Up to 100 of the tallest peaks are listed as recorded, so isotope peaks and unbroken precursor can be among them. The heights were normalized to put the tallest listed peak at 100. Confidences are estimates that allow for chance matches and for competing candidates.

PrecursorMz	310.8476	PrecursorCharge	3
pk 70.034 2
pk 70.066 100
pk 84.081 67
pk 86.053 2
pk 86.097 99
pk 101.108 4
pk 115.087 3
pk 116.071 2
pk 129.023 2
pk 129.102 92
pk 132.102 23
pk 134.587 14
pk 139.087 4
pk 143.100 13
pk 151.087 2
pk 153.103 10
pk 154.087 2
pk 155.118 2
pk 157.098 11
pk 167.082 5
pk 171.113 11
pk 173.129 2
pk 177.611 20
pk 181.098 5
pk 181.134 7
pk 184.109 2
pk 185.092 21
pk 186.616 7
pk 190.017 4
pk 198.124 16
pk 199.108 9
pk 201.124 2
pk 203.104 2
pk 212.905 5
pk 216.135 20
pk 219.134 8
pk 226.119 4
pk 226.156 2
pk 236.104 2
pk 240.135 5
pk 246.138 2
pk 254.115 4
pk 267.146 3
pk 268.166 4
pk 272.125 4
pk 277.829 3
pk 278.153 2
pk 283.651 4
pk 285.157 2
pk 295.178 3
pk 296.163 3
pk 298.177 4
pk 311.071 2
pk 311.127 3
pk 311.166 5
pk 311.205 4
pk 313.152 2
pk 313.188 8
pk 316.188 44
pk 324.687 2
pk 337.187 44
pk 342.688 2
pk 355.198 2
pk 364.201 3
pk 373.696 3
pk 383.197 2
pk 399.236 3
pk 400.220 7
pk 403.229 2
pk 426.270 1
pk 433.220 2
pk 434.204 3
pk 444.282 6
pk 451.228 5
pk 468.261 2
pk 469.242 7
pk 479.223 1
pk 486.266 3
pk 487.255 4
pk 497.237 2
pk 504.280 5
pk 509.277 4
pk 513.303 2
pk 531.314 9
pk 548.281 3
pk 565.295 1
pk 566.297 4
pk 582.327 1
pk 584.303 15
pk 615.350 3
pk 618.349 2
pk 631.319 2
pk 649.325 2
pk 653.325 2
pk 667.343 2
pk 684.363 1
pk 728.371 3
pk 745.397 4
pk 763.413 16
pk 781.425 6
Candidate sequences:
1. KSPSSKPSL (0.99)
Modified residues: none; Molecular formula: C40H71N11O14; Theoretical neutral mass: 929.5182 Da; Precursor mass error: +3.0 ppm; Bond coverage: 7 of 8; From protein: Pre-mRNA-processing factor 17 (CDC40, O60508); Position in protein: 42-50; Neutral mass: 929.521 Da; Order not shown by the fragments: K1-S2
Fragment annotation: 70.066: imm. P | 84.081: imm. K-NH3 | 86.097: imm. L/I | 101.108: a1 | 132.102: y1 | 157.098: b3++ | 167.082: internal SP-H2O | 185.092: internal SP | 198.124: b2-H2O | 199.108: b2-NH3 | 201.124: y2-H2O | 216.135: b2 | 219.134: y2 | 226.156: internal KP | 254.115: internal SPS-H2O | 272.125: internal SPS | 295.178: b3-H2O | 296.163: b3-NH3 | 298.177: y3-H2O | 313.188: b3 | 316.188: y3 | 383.197: b4-NH3 | 400.220: b4 | 426.270: y4-H2O | 444.282: y4 | 469.242: b5-H2O | 487.255: b5 | 513.303: y5-H2O | 531.314: y5 | 584.303: internal PSSKPS | 615.350: b6 | 618.349: y6 | 781.425: b8-H2O

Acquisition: The sample was obtained from Homo sapiens. Conditions of this sample: extract: MHC class I immunoprecipitated peptides. Was there a digestion step? No, the peptides were measured without protease treatment. Acquired on orbitrap.